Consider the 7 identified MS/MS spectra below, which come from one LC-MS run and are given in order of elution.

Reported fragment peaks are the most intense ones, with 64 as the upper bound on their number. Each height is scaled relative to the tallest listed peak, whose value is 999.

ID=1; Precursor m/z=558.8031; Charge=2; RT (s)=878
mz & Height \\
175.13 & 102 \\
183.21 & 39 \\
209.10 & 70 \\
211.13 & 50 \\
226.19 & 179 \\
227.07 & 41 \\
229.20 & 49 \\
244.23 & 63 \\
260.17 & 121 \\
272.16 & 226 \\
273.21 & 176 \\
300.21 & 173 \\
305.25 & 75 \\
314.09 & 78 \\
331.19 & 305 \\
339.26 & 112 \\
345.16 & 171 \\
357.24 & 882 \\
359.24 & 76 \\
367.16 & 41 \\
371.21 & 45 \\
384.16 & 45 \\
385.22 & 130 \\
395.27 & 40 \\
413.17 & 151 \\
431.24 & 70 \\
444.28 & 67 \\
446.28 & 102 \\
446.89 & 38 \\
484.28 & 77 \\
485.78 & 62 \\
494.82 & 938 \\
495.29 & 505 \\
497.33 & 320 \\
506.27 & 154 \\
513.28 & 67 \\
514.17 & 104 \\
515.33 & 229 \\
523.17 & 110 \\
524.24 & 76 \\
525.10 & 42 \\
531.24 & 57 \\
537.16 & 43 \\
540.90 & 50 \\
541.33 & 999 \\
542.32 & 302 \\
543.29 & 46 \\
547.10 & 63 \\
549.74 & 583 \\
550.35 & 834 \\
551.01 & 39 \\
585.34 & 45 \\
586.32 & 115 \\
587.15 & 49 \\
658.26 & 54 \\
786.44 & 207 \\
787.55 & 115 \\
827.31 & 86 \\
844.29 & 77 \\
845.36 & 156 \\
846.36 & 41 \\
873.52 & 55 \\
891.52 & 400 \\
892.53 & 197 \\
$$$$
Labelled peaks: 244.23 [y2], 331.19 [y3], 446.28 [y4], 272.16 [y5++], 891.52 [y9], 494.82 [y10++], 226.19 [b2], 786.44 [b8], 209.10 [b2-NH3], 305.25 [b3-H2O], 549.74 [p-H2O++], 787.55 [b8 iso1], 892.53 [y9 iso1]
Possible identities:
1. KPPGPPPDSPK (99%)
Modifications: none
Monoisotopic mass: 1115.5975 Da
Backbone bonds with an ion: 6 of 10
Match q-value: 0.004

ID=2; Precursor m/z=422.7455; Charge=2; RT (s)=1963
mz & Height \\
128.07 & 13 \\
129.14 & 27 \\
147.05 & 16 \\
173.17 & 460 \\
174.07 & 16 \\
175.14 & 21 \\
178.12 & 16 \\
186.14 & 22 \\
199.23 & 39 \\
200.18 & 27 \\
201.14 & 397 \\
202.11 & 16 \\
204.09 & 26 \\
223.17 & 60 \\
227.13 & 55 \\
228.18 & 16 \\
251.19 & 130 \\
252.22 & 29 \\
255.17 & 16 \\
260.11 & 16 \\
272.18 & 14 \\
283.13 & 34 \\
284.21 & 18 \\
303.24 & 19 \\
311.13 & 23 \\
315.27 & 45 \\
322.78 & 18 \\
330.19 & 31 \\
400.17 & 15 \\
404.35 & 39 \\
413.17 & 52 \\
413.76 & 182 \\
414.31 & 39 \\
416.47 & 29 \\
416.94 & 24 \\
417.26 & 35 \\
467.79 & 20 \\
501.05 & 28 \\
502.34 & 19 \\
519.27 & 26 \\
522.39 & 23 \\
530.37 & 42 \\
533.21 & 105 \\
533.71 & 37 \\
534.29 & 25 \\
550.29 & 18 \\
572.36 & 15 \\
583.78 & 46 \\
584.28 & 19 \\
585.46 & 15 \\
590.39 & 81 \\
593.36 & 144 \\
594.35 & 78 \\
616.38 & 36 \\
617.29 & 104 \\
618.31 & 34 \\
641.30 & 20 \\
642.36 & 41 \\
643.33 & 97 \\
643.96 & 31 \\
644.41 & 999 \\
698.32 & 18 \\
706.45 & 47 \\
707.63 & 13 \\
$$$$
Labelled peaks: 204.09 [y2], 417.26 [y4], 530.37 [y5], 644.41 [y6], 201.14 [b2], 315.27 [b3], 129.14 [y1-H2O], 186.14 [y2-H2O], 173.17 [a2], 413.76 [p-H2O++]
Possible identities:
1. TVNINVGK (99%)
Modifications: none
Monoisotopic mass: 843.4814 Da
Backbone bonds with an ion: 4 of 7
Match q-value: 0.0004

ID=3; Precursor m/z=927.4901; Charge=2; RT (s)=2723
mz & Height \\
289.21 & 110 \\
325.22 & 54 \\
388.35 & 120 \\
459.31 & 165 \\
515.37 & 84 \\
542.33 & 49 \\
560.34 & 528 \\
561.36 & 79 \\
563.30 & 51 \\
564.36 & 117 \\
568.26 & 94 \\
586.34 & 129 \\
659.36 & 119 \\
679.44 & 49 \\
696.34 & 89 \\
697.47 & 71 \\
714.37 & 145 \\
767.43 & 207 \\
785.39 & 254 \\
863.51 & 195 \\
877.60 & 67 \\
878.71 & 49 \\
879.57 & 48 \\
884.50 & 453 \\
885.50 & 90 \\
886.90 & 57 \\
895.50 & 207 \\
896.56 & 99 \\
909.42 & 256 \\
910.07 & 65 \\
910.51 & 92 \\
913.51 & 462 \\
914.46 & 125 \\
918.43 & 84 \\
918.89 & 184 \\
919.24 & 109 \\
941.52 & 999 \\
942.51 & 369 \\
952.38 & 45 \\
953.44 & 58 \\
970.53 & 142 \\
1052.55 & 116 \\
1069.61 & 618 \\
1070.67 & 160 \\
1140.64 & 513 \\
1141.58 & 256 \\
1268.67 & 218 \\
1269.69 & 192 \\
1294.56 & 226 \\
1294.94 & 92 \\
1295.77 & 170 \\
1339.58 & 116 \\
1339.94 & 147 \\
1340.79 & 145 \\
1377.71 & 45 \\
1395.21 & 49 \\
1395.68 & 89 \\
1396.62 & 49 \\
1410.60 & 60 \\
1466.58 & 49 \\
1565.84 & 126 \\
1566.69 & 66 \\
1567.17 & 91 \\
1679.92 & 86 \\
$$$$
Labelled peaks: 289.21 [y2], 388.35 [y3], 459.31 [y4], 560.34 [y5], 659.36 [y6], 884.50 [y8], 941.52 [y9], 1069.61 [y10], 1140.64 [y11], 1268.67 [y12], 1339.58 [y13], 515.37 [b5], 586.34 [b6], 714.37 [b7], 785.39 [b8], 913.51 [b9], 970.53 [b10], 1294.56 [b13], 1395.68 [b14], 1565.84 [b16], 1679.92 [b17], 542.33 [y5-H2O], 1052.55 [y10-NH3], 325.22 [b3-H2O], 568.26 [b6-H2O], 696.34 [b7-H2O], 767.43 [b8-H2O], 895.50 [b9-H2O], 952.38 [b10-H2O], 953.44 [b10-NH3], 1377.71 [b14-H2O], 918.43 [p-H2O++], 561.36 [y5 iso1], 885.50 [y8 iso1], 896.56 [b9-H2O iso1], 914.46 [b9 iso1], 942.51 [y9 iso1], 1070.67 [y10 iso1], 1141.58 [y11 iso1], 1269.69 [y12 iso1], 1396.62 [b14 iso1], 1566.69 [b16 iso1]
Possible identities:
1. LTQTAAQAQGPQVTAVNR (99%)
Modifications: none
Monoisotopic mass: 1852.9755 Da
Backbone bonds with an ion: 12 of 17
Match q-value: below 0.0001

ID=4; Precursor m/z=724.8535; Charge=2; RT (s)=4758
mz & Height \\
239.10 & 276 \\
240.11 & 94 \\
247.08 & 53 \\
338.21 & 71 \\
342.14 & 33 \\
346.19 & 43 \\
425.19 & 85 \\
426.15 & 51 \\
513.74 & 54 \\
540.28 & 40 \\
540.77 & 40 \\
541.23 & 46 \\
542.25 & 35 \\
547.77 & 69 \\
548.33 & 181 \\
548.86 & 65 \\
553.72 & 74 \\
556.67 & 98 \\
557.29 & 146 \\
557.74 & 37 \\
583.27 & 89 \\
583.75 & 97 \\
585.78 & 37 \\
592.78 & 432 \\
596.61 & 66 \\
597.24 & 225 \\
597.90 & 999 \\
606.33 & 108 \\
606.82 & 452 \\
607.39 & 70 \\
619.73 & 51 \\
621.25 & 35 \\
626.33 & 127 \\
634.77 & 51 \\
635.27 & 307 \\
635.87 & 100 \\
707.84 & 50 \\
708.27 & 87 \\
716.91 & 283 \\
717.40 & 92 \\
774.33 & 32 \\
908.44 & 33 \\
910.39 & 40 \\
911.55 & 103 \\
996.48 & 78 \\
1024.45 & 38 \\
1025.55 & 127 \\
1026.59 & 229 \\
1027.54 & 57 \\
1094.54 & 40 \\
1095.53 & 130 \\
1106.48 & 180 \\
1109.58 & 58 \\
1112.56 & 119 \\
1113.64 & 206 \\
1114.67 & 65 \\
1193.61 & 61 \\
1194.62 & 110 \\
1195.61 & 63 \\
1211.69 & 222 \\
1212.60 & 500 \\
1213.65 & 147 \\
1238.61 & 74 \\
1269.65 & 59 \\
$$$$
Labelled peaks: 239.10 [y2], 338.21 [y3], 425.19 [y4], 540.28 [y5], 342.14 [b3], 1024.45 [b9], 621.25 [y6-H2O], 996.48 [a9]
Possible identities:
1. LVELAM[Oxidation]HVDSVGY (90%)
Modifications: oxidation on M6
Monoisotopic mass: 1447.7017 Da
Backbone bonds with an ion: 5 of 12
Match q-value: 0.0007

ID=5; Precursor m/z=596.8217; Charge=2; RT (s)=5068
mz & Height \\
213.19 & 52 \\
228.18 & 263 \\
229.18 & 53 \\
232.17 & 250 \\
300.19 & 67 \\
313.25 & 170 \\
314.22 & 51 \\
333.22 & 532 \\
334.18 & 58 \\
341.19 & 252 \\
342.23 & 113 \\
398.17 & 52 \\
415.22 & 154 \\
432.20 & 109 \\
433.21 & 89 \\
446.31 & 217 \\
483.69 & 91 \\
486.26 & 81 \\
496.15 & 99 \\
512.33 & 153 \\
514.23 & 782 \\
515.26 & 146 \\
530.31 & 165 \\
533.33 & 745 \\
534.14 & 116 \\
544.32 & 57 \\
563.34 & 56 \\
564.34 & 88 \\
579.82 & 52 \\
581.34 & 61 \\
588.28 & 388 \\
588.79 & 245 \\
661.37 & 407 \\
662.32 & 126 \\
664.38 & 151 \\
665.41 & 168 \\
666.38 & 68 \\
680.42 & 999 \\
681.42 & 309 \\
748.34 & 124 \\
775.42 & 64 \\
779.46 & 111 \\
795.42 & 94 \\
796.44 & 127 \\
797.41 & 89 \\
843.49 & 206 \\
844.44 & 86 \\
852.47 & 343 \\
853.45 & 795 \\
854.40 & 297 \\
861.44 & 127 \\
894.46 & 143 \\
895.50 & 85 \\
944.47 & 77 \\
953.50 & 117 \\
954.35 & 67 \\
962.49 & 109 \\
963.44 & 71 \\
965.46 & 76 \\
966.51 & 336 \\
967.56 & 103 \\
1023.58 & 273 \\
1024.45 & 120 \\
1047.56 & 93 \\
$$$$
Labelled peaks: 432.20 [y4], 563.34 [y5], 664.38 [y6], 795.42 [y7], 852.47 [y8], 965.46 [y9], 228.18 [b3], 341.19 [b4], 398.17 [b5], 415.22 [y4-NH3], 1047.56 [y10-NH3], 313.25 [a4 or y3-H2O]
Possible identities:
1. AGVIGMTMTLAK (90%)
Modifications: none
Monoisotopic mass: 1191.6356 Da
Backbone bonds with an ion: 6 of 11
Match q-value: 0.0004

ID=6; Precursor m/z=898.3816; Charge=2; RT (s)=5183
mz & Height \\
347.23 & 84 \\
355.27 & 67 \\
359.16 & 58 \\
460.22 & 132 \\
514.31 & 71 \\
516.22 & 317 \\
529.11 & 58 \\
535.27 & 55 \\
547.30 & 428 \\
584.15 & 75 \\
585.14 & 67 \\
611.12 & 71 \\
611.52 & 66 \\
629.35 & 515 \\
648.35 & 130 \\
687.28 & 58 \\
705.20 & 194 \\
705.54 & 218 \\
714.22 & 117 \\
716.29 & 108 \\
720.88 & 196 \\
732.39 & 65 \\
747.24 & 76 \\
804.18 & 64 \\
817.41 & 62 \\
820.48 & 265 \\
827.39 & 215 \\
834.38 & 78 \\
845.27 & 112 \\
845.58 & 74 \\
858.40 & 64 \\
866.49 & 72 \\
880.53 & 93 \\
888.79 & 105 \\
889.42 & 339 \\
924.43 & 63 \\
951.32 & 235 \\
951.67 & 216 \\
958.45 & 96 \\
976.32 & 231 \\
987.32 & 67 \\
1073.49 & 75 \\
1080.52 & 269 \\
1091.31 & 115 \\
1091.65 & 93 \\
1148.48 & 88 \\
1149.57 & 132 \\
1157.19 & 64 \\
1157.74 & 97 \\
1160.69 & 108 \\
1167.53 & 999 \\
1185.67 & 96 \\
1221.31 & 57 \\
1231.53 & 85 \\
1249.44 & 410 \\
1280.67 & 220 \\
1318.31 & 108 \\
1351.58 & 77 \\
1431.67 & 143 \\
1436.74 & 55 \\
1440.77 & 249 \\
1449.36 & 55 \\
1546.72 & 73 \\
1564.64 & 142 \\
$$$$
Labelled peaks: 347.23 [y3], 460.22 [y4], 547.30 [y5], 648.35 [y6], 705.54 [y7], 820.48 [y8], 951.32 [y9], 1080.52 [y10], 1167.53 [y11], 1280.67 [y12], 1351.58 [y13], 516.22 [b5], 629.35 [b6], 716.29 [b7], 845.27 [b8], 976.32 [b9], 1091.31 [b10], 1148.48 [b11], 1249.44 [b12], 1564.64 [b15], 687.28 [y7-H2O], 1149.57 [y11-H2O], 611.12 [b6-H2O], 827.39 [b8-H2O], 958.45 [b9-H2O], 1073.49 [b10-H2O], 1231.53 [b12-H2O], 1431.67 [b14-H2O], 1546.72 [b15-H2O], 817.41 [a8], 889.42 [p-H2O++]
Possible identities:
1. DAEEAISEMDGTSLDGR (99%)
Modifications: none
Monoisotopic mass: 1794.7578 Da
Backbone bonds with an ion: 12 of 16
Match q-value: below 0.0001

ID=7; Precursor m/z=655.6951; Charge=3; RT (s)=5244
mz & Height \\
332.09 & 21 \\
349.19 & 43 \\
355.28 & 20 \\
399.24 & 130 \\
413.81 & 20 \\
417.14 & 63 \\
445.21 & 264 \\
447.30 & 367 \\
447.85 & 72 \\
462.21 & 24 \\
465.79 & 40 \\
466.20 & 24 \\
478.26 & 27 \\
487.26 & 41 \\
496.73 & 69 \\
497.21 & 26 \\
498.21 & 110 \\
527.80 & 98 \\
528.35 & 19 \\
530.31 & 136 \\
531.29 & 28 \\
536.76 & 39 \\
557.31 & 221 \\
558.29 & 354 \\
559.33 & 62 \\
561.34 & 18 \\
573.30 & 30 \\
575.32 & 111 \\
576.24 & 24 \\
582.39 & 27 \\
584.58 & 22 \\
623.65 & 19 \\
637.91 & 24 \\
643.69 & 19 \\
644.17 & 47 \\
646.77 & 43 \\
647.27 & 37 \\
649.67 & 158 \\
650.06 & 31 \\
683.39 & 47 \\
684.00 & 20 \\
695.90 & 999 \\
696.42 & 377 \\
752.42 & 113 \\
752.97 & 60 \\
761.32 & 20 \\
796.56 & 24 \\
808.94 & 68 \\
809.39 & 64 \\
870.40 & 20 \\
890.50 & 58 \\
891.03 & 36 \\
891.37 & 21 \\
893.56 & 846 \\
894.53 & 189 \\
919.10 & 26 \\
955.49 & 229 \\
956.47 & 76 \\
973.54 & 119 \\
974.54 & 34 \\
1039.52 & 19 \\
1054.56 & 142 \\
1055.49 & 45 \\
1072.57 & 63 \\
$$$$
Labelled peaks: 355.28 [y3], 582.39 [y5], 796.56 [y7], 893.56 [y8], 447.30 [y8++], 695.90 [y13++], 752.42 [y14++], 890.50 [y16++], 919.10 [y17++], 349.19 [b3], 462.21 [b4], 575.32 [b5], 973.54 [b9], 1072.57 [b10], 445.21 [b4-NH3], 557.31 [b5-H2O], 558.29 [b5-NH3], 955.49 [b9-H2O], 1054.56 [b10-H2O], 527.80 [b10-H2O++], 649.67 [p-H2O+++], 559.33 [b5-NH3 iso1], 576.24 [b5 iso1], 894.53 [y8 iso1], 956.47 [b9-H2O iso1], 974.54 [b9 iso1], 1055.49 [b10-H2O iso1]
Possible identities:
1. QGYLIPTAEVPITNLHAK (99%)
Modifications: none
Monoisotopic mass: 1964.0731 Da
Backbone bonds with an ion: 10 of 17
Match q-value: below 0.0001

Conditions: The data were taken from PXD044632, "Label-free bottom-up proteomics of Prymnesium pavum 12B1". Sample organism: Prymnesium parvum. Conditions of this sample: strain: 12B1; material: lyophilized cell pellet; extract: tryptic peptides (urea/SDS lysate). The digesting enzyme was trypsin. Spectra were recorded on Orbitrap Fusion using CID fragmentation. Low-resolution MS/MS; allow 0.5 m/z on fragment masses.